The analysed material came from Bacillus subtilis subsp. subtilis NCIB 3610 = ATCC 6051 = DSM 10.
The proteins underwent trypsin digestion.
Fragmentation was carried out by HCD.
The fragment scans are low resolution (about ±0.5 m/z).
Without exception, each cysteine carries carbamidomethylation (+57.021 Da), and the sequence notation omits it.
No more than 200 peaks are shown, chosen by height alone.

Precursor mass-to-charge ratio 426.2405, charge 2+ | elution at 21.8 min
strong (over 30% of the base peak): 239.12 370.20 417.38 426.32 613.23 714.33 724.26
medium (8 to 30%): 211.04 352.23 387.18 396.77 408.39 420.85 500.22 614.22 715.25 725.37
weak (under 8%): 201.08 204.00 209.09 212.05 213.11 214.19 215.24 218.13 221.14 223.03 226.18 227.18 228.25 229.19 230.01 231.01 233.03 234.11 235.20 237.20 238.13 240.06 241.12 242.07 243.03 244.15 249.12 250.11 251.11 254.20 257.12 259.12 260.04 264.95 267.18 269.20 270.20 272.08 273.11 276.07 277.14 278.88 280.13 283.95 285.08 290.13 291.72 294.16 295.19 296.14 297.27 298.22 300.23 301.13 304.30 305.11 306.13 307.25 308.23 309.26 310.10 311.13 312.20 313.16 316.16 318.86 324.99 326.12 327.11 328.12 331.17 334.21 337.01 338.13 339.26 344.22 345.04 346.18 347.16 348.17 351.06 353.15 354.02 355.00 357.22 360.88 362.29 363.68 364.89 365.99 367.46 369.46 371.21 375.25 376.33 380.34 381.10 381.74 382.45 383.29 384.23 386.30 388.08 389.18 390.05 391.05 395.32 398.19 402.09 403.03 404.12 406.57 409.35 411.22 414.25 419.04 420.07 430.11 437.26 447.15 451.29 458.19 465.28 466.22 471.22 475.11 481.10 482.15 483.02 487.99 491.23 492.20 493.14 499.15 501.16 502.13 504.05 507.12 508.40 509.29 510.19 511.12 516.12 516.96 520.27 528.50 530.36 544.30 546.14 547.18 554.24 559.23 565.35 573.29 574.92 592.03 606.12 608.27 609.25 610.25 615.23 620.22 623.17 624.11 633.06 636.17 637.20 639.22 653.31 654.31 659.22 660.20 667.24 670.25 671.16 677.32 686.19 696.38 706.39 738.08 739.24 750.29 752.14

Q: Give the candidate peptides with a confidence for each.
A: HTIIPDR - 99%

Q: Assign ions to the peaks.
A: 211.04 a2, 239.12 b2, 290.13 y2, 334.21 b3-18, 352.23 b3, 370.20 y3-17, 371.21 y3-17 M+1, 387.18 y3, 388.08 y3 M+1, 417.38 parent-18^2, 465.28 b4, 466.22 b4 M+1, 500.22 y4, 501.16 y4 M+1, 613.23 y5, 614.22 y5 M+1, 677.32 b6, 714.33 y6, 715.25 y6 M+1

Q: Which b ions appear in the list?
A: b2, b3, b4 and b6.

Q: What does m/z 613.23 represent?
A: The peak at m/z 613.23 is the ion y5, which here means the last 5 residues (IIPDR), charge 1+.